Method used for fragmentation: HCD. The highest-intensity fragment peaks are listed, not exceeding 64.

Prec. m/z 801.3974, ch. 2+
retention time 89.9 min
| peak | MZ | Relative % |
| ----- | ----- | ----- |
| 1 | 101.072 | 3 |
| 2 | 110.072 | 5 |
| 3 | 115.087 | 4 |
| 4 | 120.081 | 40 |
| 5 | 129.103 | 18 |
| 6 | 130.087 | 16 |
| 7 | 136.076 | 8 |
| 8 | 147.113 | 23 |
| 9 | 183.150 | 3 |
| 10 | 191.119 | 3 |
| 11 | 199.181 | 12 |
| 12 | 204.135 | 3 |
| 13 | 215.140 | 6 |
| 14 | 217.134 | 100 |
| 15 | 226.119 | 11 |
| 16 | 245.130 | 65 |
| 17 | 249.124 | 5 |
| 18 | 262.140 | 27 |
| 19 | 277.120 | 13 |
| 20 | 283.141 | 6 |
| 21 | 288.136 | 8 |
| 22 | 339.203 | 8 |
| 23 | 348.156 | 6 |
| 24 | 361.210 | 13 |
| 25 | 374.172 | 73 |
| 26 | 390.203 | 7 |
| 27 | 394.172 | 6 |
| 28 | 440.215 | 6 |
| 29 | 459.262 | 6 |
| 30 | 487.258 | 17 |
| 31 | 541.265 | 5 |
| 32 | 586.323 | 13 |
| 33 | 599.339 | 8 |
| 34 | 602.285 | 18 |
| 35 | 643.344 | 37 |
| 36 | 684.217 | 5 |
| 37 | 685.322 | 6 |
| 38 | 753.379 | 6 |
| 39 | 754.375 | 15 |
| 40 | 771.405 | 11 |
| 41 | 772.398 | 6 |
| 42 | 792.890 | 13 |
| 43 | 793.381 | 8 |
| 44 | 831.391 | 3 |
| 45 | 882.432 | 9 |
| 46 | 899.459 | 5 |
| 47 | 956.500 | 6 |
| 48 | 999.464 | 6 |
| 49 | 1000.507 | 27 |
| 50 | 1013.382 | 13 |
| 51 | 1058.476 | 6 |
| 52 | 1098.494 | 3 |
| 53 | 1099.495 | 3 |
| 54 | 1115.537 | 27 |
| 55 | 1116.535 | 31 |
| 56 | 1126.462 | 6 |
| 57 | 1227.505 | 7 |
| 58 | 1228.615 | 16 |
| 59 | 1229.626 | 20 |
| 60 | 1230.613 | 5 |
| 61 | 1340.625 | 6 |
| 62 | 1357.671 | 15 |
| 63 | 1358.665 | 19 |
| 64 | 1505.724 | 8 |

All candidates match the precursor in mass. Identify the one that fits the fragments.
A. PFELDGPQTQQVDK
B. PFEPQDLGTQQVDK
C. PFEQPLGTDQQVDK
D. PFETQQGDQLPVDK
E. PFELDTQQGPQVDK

E, namely PFELDTQQGPQVDK.

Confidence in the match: 99%
Fragment ions:
101.072 → imm. Q
120.081 → imm. F
129.103 → y1-H2O
130.087 → y1-NH3
147.113 → y1
217.134 → a2
226.119 → internal PQ
245.130 → b2
249.124 → internal FE-CO
262.140 → y2
277.120 → internal FE
283.141 → internal QGP
361.210 → y3
374.172 → b3
390.203 → internal FEL
440.215 → internal PQVD
459.262 → a4
487.258 → b4
586.323 → y5
602.285 → b5
643.344 → y6
685.322 → b6-H2O
754.375 → y7-NH3
771.405 → y7
792.890 → prec-NH3++
831.391 → b7
882.432 → y8-NH3
899.459 → y8
1000.507 → y9
1115.537 → y10
1116.535 → y10 M+1
1228.615 → y11
1229.626 → y11 M+1
1357.671 → y12
1358.665 → y12 M+1